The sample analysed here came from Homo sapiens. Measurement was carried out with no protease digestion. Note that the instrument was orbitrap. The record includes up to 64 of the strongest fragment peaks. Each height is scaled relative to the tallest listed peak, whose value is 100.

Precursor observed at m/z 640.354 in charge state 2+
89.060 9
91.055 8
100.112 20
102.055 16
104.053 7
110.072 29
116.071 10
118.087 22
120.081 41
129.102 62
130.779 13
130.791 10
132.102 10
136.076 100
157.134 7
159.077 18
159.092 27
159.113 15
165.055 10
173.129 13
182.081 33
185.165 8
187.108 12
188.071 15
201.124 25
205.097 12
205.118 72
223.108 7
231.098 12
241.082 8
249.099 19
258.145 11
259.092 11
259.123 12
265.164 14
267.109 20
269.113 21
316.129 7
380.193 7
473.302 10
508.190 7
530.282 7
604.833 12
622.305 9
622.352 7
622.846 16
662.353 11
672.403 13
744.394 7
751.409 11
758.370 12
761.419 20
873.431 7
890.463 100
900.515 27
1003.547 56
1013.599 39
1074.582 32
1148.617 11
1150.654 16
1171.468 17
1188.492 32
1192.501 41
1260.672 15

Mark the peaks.
132.10 is y1 +L, 672.40 is y6, 900.52 is y8 +EV, 1013.60 is y9 +L, 1150.65 is y10 +H, 267.11 is b2 +EH, 380.19 is b3 +L, 249.10 is b2-H2O, 530.28 is b9-H2O++, 102.06 is a1, 110.07 is immonium H

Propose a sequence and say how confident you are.
1) EHLEVLREAAL | very high
Likely co-fragmented peptide: KLYQEVEIASV, charge 2, m/z 639.85; its peaks: 118.09 is y1, 205.12 is y2, 662.35 is b5, 761.42 is b6, 890.46 is b7, 1003.55 is b8, 1074.58 is b9